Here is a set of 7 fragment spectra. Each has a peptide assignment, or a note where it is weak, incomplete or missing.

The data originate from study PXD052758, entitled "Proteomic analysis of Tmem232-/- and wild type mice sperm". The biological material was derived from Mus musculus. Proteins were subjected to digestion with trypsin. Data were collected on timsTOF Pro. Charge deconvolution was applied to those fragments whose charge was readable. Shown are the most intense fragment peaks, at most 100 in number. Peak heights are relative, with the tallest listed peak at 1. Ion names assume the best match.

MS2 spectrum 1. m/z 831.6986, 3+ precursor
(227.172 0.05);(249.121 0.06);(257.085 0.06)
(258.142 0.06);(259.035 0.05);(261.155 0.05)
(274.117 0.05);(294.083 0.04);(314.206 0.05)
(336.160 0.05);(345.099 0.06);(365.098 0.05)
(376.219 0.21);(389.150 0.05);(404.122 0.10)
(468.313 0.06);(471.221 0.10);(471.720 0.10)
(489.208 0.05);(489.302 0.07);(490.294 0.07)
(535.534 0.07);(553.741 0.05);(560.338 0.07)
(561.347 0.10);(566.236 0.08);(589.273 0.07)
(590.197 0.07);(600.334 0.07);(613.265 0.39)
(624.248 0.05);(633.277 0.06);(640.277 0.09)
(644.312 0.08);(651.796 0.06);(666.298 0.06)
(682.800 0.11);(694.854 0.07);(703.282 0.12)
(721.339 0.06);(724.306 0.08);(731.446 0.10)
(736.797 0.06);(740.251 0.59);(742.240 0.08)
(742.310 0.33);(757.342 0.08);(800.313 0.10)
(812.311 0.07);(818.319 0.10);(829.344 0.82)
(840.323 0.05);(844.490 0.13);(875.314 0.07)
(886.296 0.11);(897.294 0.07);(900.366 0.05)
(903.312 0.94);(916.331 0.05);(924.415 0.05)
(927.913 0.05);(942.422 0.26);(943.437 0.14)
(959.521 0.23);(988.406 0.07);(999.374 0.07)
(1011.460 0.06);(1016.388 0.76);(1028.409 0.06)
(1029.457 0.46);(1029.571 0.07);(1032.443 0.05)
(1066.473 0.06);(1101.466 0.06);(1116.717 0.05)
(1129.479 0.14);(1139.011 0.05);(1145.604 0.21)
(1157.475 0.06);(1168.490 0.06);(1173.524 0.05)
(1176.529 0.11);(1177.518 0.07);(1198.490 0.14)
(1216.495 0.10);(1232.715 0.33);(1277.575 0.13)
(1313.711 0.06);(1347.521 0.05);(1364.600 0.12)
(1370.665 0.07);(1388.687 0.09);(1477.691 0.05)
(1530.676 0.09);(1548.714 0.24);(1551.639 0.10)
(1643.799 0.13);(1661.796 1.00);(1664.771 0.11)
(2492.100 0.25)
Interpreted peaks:
| m/z | ion |
|---|---|
| 903.31 | b7 |
| 829.34 | y7 |
| 1016.39 | b8 |
| 740.25 | b6 |
| 1029.46 | y9 |
| 613.27 | y5 |
| 742.31 | y6 |
| 942.42 | y8 |
| 1198.49 | b10-18 |
| 1129.48 | b9 |
| 1277.58 | y11 |
| 1364.60 | y12 |
| 1176.53 | y10 |
| 886.30 | b7-17 |
| 682.80 | y12^2+ |
| 1664.77 | b14 |
| 1551.64 | b13 |
| 1216.50 | b10 |
| 471.72 | y8^2+ |
| 724.31 | y6-18 |
| 875.31 | a7 |
| 812.31 | y7-17 |
| 999.37 | b8-17 |
| 988.41 | a8 |
| 1011.46 | y9-18 |
| 249.12 | internal-TF |
| 1477.69 | y13 |
| 314.21 | internal-LLS |
| 924.42 | y8-18 |
Likeliest peptide: HEDNDEYLLSTFSLSEGEHDR
Match confidence: high
Modifications: none; Theoretical neutral mass: 2492.0728 Da; Explained intensity: 48%

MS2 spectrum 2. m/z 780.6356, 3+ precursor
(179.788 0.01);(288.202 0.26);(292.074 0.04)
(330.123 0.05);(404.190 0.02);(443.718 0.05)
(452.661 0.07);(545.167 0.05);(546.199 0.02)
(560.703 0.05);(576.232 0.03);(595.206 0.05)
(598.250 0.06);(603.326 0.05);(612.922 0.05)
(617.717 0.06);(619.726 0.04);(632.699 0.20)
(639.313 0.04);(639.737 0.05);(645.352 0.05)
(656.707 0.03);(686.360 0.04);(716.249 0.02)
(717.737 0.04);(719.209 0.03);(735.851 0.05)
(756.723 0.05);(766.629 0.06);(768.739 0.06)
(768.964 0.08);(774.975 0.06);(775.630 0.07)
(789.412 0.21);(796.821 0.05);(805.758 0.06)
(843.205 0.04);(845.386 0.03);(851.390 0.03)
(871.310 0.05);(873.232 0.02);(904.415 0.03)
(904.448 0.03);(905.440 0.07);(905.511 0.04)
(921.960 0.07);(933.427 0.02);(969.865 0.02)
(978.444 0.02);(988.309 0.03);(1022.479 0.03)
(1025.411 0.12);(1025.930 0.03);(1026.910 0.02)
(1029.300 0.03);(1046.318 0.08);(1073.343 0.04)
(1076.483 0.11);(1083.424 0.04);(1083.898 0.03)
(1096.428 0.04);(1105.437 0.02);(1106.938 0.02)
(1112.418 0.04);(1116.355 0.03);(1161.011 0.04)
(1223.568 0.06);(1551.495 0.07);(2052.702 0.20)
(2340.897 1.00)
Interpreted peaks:
| m/z | ion |
|---|---|
| 288.20 | y2 |
| 2052.70 | b17 |
| 774.98 | parent-17^3+ |
Likeliest peptide: AGC[+57.0215]EC[+57.0215]LNESDEHNFDNC[+57.0215]LR
Match confidence: low

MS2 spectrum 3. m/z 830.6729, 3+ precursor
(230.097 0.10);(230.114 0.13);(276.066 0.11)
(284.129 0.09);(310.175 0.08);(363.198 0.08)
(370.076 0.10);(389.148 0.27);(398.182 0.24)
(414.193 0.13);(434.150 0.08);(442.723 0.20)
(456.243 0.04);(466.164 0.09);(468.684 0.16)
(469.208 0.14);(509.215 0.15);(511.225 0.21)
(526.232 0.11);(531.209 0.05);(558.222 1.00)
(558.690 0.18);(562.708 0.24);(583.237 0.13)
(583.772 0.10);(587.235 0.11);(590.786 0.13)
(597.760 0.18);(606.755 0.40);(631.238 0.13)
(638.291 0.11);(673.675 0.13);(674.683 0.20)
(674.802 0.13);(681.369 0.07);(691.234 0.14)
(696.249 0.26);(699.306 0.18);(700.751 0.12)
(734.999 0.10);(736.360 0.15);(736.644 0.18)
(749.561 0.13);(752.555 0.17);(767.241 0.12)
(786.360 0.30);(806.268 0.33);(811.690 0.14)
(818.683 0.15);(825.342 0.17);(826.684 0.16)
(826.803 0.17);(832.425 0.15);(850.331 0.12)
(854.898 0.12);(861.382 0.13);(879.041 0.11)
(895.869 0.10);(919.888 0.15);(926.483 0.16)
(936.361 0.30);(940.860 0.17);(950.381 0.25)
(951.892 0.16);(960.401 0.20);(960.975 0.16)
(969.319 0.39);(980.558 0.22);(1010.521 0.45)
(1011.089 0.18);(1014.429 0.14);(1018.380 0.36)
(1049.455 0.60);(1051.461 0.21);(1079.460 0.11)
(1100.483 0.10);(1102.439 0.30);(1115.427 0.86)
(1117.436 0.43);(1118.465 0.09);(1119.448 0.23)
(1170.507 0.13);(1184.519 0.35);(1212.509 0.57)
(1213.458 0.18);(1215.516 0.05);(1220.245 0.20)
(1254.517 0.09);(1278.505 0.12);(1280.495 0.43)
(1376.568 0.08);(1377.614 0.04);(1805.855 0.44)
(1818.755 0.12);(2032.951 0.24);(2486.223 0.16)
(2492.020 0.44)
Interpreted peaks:
| m/z | ion |
|---|---|
| 558.22 | y8^2+ |
| 1115.43 | y8 |
| 1049.46 | b9 |
| 1212.51 | b10 |
| 606.76 | b10^2+ |
| 1018.38 | y7 |
| 1184.52 | a10 |
| 936.36 | b8 |
| 389.15 | internal-LC[+57.0215]D |
| 597.76 | b10-18^2+ |
| 468.68 | b8^2+ |
| 691.23 | internal-PC[+57.0215]C[+57.0215]LC[+57.0215] |
| 631.24 | y9-17^2+ |
| 1278.51 | y9 |
| 310.18 | y2 |
| 434.15 | internal-C[+57.0215]C[+57.0215]L |
Likeliest peptide: SRSC[+57.0215]GLC[+57.0215]DLYYPC[+57.0215]C[+57.0215]LC[+57.0215]DYK
Match confidence: fairly high
Modifications: carbamidomethylation on C4, carbamidomethylation on C7, carbamidomethylation on C13, carbamidomethylation on C14 and carbamidomethylation on C16; Theoretical neutral mass: 2488.9942 Da; Explained intensity: 29%

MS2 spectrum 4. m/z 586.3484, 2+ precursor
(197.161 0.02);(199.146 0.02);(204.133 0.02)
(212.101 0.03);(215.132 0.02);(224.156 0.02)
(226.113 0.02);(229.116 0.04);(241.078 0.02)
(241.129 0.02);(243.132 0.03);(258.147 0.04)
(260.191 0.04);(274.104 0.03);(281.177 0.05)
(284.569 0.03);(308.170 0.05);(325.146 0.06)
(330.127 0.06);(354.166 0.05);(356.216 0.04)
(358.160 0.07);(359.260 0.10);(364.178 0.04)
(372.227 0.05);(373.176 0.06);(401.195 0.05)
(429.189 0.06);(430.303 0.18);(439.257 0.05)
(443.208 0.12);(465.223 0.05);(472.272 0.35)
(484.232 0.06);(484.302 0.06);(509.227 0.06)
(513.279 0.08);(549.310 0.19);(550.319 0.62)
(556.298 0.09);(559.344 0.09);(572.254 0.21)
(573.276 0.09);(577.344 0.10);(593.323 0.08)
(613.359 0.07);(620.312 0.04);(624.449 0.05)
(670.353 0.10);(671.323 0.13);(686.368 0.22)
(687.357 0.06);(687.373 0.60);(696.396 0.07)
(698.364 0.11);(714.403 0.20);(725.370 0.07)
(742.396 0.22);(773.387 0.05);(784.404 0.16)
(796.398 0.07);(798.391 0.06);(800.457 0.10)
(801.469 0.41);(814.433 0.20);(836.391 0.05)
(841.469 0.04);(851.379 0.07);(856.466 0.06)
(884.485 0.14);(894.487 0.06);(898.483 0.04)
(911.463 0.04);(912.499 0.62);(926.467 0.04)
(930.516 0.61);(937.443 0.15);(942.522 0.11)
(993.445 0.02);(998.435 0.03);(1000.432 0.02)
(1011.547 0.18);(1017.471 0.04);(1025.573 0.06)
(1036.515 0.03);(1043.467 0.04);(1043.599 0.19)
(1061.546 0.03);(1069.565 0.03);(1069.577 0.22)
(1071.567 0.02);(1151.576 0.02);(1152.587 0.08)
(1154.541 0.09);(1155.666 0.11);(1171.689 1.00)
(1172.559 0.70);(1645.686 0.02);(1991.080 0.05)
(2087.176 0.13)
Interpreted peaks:
| m/z | ion |
|---|---|
| 1171.69 | parent |
| 912.50 | b8 |
| 930.52 | y8 |
| 801.47 | y7 |
| 742.40 | b6 |
| 714.40 | a6 |
| 1043.60 | y9 |
| 430.30 | y4 |
| 359.26 | y3 |
| 577.34 | parent-18^2+ |
| 559.34 | y5 |
| 796.40 | b7-17 |
| 613.36 | b5 |
| 725.37 | b6-17 |
| 894.49 | b8-18 |
| 330.13 | internal-EEA |
| 1025.57 | b9 |
| 356.22 | internal-LEL |
Likeliest peptide: KLELEEAVLK
Match confidence: high
Modifications: none; Theoretical neutral mass: 1170.6860 Da; Explained intensity: 35%

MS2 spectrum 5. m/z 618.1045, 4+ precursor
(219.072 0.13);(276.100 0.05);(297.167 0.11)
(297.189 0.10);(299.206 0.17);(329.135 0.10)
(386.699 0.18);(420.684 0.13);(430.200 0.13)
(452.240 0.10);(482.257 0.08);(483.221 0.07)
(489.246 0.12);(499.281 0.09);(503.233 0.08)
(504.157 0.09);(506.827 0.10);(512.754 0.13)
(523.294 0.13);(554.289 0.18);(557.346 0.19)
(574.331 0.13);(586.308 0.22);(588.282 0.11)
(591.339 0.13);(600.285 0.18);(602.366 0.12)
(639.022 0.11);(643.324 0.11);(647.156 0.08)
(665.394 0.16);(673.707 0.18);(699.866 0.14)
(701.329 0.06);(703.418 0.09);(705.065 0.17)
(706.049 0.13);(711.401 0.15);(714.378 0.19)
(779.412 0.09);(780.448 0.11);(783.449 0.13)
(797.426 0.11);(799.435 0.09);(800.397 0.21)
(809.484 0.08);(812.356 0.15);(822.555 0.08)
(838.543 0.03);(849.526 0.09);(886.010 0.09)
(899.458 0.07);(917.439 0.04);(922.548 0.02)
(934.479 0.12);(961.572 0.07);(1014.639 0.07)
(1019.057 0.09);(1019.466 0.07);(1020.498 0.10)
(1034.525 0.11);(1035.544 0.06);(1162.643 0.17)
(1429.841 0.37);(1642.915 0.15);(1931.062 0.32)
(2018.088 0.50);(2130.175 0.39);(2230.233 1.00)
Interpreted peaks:
| m/z | ion |
|---|---|
| 2018.09 | y17 |
| 1931.06 | y16 |
| 557.35 | y9^2+ |
| 665.39 | y11^2+ |
| 1642.92 | y14 |
| 506.83 | y8^2+ |
| 886.01 | y15^2+ |
| 809.48 | b7-18 |
Likeliest peptide: LKPISC[+57.0215]KDVVESTALVVWLRR
Match confidence: fairly high
Modifications: carbamidomethylation on C6; Theoretical neutral mass: 2468.3937 Da; Explained intensity: 16%

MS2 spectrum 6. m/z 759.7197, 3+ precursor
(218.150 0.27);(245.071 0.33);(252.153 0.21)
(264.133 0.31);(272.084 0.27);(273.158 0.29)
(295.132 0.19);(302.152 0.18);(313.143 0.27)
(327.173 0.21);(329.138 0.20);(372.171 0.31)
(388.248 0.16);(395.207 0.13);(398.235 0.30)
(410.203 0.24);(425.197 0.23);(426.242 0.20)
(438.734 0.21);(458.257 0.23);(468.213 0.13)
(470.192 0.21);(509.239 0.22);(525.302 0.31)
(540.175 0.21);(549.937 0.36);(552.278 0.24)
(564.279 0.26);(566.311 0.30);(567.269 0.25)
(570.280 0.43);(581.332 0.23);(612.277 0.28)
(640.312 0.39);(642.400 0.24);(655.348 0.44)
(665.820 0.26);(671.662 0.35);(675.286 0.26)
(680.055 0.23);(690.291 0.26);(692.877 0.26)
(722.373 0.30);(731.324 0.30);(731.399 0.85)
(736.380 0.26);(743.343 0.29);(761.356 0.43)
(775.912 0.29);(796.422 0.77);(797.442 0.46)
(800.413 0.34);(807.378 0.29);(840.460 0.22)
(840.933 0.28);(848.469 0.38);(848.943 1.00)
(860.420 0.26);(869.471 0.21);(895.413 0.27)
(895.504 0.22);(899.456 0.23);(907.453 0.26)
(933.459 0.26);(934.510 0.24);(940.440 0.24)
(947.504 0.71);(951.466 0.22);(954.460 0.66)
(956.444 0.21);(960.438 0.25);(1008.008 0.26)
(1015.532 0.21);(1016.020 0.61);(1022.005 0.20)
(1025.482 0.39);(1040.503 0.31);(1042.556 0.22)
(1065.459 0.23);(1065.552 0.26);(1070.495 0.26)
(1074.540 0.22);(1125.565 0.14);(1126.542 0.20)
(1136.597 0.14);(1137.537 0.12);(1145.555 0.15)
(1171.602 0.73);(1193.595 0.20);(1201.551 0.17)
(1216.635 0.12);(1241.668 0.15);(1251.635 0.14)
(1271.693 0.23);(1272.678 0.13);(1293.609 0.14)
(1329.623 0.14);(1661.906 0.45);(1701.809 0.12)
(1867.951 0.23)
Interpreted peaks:
| m/z | ion |
|---|---|
| 796.42 | y7 |
| 1171.60 | y10 |
| 1016.02 | y18^2+ |
| 848.47 | y15^2+ |
| 807.38 | b7 |
| 218.15 | y2 |
| 1065.55 | y19^2+ |
| 410.20 | b3 |
| 1867.95 | y17 |
| 1042.56 | y9 |
| 895.50 | y8 |
| 1022.01 | b18-17^2+ |
Likeliest peptide: FVYGDPQSLVEFVHVDNLAK
Match confidence: high
Modifications: none; Theoretical neutral mass: 2276.1477 Da; Explained intensity: 16%

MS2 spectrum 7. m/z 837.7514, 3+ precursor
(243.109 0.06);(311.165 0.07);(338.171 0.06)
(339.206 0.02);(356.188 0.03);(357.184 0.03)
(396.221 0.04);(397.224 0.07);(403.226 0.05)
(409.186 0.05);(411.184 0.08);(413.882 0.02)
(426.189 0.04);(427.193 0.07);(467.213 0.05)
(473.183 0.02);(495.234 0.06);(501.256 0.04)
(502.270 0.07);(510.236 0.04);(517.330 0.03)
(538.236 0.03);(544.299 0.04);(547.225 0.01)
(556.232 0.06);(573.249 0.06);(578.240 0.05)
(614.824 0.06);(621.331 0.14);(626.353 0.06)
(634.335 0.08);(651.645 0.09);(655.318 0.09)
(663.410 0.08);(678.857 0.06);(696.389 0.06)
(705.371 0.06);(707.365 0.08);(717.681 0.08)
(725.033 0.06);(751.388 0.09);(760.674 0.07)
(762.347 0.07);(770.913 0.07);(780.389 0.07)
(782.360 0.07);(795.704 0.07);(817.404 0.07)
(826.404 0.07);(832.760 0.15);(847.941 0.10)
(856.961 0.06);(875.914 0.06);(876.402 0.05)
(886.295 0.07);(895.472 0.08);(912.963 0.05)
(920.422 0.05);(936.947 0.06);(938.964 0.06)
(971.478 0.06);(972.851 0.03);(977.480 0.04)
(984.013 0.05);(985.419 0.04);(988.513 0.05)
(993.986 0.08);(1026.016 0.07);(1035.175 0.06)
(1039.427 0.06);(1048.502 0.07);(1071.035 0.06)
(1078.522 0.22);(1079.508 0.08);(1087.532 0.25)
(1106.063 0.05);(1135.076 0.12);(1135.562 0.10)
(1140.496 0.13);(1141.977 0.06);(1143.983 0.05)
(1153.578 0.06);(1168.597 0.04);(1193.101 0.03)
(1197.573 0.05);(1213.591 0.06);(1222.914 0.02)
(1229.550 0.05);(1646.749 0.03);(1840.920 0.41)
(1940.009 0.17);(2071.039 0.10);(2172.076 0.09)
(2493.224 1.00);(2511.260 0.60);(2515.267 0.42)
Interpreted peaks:
| m/z | ion |
|---|---|
| 2511.26 | parent |
| 1840.92 | y15 |
| 1078.52 | y18^2+ |
| 1940.01 | y16 |
| 621.33 | y5 |
| 1135.08 | y19^2+ |
| 847.94 | y14-17^2+ |
| 782.36 | b7-18 |
| 1026.02 | y17-18^2+ |
| 936.95 | b16-18^2+ |
| 678.86 | y11^2+ |
| 243.11 | b2 |
| 403.23 | y3 |
| 356.19 | b3 |
| 1646.75 | b14-17 |
Likeliest peptide: QNLSEVEQLNEHLEQVAFDLR
Match confidence: fairly high
Modifications: none; Theoretical neutral mass: 2510.2401 Da; Explained intensity: 26%